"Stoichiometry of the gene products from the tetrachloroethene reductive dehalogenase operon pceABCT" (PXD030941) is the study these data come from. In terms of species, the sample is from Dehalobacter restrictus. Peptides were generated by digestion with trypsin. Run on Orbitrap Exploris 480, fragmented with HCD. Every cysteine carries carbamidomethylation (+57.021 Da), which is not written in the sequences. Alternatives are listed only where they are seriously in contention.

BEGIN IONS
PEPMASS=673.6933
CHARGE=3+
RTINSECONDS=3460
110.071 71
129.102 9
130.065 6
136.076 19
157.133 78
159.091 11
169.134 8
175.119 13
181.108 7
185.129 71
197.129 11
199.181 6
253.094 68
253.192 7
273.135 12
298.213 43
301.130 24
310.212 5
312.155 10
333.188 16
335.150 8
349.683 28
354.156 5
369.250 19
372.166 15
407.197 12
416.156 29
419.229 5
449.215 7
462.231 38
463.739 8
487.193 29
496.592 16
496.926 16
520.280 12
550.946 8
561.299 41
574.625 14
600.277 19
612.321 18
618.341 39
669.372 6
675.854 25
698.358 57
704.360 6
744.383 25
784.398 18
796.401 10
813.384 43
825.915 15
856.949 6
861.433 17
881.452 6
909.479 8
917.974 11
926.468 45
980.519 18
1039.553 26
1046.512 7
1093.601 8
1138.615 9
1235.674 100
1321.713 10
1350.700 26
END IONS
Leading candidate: AIIAYHDPVILDHVEASR
Certainty: 99%
Chemical formula: C91H143N25O27 | Monoisotopic mass: 2018.0585 Da | Precursor error: -0.2 ppm | Intensity explained: 88% | Backbone bonds with an ion: 15 of 17 | Protein: AMP-binding protein (GQ588_08045, A0A857DJP8) | Protein's organism: Dehalobacter restrictus | Residues whose order the peaks leave open: A1-I2, A16-S17
Explained peaks:
imm H	110.071
imm Y	136.076
a2	157.133
PV-CO internal	169.134
y1	175.119
b2	185.129
PV internal	197.129
HD internal	253.094
YH-CO internal	273.135
b3	298.213
YH internal	301.130
PVI internal	310.212
DPV internal	312.155
y3	333.188
y6^2+	349.683
b4	369.250
AYH internal	372.166
y7^2+	407.197
YHD internal	416.156
HDPV internal	449.215
y4	462.231
y8^2+	463.739
AYHD internal	487.193
y9^2+	520.280
y5	561.299
y15^3+	574.625
y16^3+	612.321
y11^2+	618.341
b6	669.372
y12^2+	675.854
y6	698.358
y13^2+	744.383
b7	784.398
y7	813.384
y14^2+	825.915
y15^2+	861.433
b8	881.452
y16^2+	917.974
y8	926.468
b9	980.519
y9	1039.553
b10	1093.601
y10	1138.615
y11	1235.674
b12	1321.713
y12	1350.700